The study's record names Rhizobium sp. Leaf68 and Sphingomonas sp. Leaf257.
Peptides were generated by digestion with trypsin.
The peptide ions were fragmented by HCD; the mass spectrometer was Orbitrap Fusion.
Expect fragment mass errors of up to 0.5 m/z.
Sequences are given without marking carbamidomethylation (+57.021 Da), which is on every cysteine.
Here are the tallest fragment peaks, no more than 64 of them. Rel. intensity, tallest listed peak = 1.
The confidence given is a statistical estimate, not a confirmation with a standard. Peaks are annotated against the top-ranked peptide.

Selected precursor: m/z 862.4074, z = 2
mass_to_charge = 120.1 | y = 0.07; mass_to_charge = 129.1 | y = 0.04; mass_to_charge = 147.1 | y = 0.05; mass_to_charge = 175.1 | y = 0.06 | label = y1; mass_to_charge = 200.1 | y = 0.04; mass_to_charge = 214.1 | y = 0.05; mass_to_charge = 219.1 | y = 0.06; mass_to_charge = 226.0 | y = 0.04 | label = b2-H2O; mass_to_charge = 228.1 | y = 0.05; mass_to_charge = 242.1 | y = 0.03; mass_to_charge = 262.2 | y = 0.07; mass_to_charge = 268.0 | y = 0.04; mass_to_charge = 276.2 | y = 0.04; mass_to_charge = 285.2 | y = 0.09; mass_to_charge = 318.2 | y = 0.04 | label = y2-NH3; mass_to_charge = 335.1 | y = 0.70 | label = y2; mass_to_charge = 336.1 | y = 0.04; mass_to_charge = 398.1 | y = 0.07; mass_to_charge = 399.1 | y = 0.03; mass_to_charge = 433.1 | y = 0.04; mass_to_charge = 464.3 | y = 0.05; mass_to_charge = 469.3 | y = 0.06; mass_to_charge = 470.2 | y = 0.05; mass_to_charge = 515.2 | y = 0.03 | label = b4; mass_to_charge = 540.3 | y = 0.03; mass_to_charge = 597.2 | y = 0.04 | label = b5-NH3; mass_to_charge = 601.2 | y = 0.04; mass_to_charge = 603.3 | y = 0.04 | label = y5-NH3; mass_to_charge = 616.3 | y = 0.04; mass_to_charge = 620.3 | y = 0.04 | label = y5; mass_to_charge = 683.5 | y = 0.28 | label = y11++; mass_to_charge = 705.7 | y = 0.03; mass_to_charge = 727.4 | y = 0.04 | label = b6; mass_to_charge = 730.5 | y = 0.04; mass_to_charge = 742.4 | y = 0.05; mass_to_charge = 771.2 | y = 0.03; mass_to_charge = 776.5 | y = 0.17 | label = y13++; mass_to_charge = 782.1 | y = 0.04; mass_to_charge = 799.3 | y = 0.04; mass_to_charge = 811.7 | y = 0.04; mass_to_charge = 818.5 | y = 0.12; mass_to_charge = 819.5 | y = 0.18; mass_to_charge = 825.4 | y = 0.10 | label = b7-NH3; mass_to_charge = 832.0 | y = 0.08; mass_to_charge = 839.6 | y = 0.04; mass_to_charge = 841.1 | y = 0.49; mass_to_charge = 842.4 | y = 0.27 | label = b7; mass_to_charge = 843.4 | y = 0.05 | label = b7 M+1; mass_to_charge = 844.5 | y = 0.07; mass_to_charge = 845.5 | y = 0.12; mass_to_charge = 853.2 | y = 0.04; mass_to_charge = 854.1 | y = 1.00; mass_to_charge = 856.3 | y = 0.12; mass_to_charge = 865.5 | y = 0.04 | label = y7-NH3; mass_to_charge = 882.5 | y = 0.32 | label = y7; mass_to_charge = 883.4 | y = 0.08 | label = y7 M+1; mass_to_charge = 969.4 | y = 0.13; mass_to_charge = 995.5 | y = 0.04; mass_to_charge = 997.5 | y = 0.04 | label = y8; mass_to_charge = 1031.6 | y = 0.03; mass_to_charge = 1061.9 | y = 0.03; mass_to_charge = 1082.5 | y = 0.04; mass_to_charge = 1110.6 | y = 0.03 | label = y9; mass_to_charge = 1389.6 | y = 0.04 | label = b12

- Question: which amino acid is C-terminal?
  Arginine (R).

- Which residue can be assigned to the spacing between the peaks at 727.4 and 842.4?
  Delta = 115.0; match: aspartate (D) (residue mass 115.0).

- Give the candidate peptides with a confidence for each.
  [Carbamyl]-EADRVIDYVGLDCR
Confidence: high

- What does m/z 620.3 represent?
  The m/z 620.3 peak is y5, meaning the last 5 residues (GLDCR), charge 1+.

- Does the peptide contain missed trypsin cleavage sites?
  1 missed: after R4.

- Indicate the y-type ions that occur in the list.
  y1, y2, y5, y7, y8, y9, y11 and y13.